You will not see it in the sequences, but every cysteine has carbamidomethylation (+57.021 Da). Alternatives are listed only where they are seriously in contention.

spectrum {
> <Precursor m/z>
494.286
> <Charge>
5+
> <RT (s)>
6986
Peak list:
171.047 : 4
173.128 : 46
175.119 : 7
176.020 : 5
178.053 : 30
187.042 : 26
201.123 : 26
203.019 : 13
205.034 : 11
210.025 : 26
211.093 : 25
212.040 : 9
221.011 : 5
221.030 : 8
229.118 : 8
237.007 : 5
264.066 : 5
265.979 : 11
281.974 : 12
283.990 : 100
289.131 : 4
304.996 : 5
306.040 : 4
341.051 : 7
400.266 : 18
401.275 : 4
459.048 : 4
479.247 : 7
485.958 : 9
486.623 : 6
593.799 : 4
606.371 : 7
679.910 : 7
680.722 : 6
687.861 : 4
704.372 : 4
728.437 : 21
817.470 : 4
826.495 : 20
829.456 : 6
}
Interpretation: SLDIVCKPVPFFLRGQPIPKR
How sure: highly likely, 90%
Chemical formula: C115H187N31O27S | Calculated monoisotopic mass: 2466.3933 Da | Intensity explained: 30% | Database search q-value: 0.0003 | Protein match: Large ribosomal subunit protein uL15m (MRPL15, Q9P015) | Species: Homo sapiens | Measured neutral mass: 2466.394 Da | Order not fixed by the main ion series: S1-L2, D3-K7, P8-V9, F12-I18, P19-K20
Ion assignments: a2 at 173.128, b2 at 201.123, y12^2 at 728.437, y14^2 at 826.495, y3 at 400.266, y12^3 at 485.958, y1 at 175.119, y11^2 at 679.910, y10^2 at 606.371

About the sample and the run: Species in the dataset: Homo sapiens and Mus musculus. Cleavage enzyme: trypsin. The instrument used was Q Exactive.